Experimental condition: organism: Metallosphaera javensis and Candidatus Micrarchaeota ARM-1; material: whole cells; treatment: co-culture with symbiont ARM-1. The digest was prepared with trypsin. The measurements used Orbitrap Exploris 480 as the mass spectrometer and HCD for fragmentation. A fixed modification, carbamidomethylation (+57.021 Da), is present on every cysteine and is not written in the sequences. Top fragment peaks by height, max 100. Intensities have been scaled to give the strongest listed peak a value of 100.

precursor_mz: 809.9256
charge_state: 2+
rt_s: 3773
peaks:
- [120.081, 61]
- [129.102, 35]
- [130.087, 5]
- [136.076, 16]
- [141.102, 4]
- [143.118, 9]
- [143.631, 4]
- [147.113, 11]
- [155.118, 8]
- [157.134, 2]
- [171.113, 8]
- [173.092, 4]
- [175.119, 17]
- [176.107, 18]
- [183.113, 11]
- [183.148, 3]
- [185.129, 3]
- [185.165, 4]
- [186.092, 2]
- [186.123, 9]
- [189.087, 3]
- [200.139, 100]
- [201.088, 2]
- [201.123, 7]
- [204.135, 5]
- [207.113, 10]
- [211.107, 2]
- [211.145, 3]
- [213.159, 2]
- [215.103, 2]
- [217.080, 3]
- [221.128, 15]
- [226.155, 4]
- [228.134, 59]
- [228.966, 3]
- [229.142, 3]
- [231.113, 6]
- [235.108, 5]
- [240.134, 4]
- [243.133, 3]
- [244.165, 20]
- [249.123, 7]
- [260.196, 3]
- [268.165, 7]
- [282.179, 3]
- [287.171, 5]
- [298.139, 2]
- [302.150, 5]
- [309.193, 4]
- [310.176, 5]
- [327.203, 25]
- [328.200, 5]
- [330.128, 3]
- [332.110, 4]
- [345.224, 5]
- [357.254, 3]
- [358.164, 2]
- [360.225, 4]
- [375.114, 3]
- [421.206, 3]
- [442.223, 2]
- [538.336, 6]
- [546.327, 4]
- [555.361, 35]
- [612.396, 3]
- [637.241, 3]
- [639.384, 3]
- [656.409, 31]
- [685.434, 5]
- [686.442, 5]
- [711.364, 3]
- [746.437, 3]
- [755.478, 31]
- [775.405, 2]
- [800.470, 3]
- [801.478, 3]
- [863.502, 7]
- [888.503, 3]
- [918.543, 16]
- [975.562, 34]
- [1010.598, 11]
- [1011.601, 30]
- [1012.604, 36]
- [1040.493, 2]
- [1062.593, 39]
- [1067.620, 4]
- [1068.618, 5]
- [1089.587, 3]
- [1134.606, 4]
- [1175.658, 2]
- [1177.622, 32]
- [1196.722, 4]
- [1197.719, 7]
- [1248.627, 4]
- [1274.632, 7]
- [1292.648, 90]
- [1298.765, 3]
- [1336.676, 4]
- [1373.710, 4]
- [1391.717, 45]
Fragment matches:
175.12 y1 +R
345.22 y3 +GL
555.36 y5 +PL
656.41 y6 +T
755.48 y7 +V
918.54 y8 +Y
975.56 y9 +G
1062.59 y10 +S
1177.62 y11 +D
1292.65 y12 +D
1391.72 y13 +V
228.13 b2 +NL
327.20 b3 +V
1274.63 b12
328.20 y3-NH3
538.34 y5-NH3
639.38 y6-NH3
1373.71 y13-H2O
211.11 b2-NH3
309.19 b3-H2O
310.18 b3-NH3
200.14 a2
143.12 internal-LG-CO
171.11 internal-LG
183.11 internal-VT-H2O
183.15 internal-PL-CO
185.17 internal-LV-CO
201.12 internal-VT
211.15 internal-PL
213.16 internal-LV
215.10 internal-VD
268.17 internal-PLG
330.13 internal-VDD
375.11 internal-DDSG
421.21 internal-GYVT
136.08 imm Y
Hits:
  NLVDDSGYVTPLGLR, 0.99
Modified residues: none; Theoretical neutral mass: 1617.8362 Da; Cleavages seen: 11 of 14; Residues the ladder does not order: N1-L2, P11-L12, G13-L14